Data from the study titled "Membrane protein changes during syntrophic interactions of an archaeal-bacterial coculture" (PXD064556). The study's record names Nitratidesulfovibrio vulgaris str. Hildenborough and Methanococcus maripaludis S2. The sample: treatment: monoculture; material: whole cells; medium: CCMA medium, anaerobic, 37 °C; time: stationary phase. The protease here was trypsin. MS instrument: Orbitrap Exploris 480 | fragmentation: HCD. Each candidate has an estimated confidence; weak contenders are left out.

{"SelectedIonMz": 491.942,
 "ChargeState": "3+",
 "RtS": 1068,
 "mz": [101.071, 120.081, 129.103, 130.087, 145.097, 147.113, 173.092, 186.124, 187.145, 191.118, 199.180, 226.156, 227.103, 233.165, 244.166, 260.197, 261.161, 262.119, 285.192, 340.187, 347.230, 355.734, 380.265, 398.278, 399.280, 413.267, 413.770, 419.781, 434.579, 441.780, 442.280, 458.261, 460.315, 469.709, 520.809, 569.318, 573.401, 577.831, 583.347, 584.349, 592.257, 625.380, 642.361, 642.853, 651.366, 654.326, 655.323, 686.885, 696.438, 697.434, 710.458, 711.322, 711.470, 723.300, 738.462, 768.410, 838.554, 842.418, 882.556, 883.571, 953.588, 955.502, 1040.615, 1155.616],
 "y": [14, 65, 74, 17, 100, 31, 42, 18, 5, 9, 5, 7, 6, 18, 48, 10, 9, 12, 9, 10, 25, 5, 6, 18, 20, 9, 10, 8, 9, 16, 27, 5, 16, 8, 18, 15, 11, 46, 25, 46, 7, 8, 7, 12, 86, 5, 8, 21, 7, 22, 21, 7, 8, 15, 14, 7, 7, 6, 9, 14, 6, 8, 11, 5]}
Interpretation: TAFNSDKHIISLK
ID confidence: confident
Modified residues: none | Chemical formula: C66H108N18O20 | Intensity explained: 58% | Bonds covered: 12 of 12 | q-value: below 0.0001 | Organism: Methanococcus maripaludis | Precursor neutral mass: 1472.804 Da
Identified fragments: 147.11 -> y1, 260.20 -> y2, 347.23 -> y3, 460.32 -> y4, 573.40 -> y5, 710.46 -> y6, 355.73 -> y6^2, 838.55 -> y7, 419.78 -> y7^2, 953.59 -> y8, 1040.62 -> y9, 520.81 -> y9^2, 577.83 -> y10^2, 651.37 -> y11^2, 434.58 -> y11^3, 686.89 -> y12^2, 458.26 -> y12^3, 173.09 -> b2, 129.10 -> y1-H2O, 130.09 -> y1-NH3, 569.32 -> y10-NH3^2, 642.36 -> y11-H2O^2, 642.85 -> y11-NH3^2, 145.10 -> a2, 262.12 -> int FN, 120.08 -> imm. F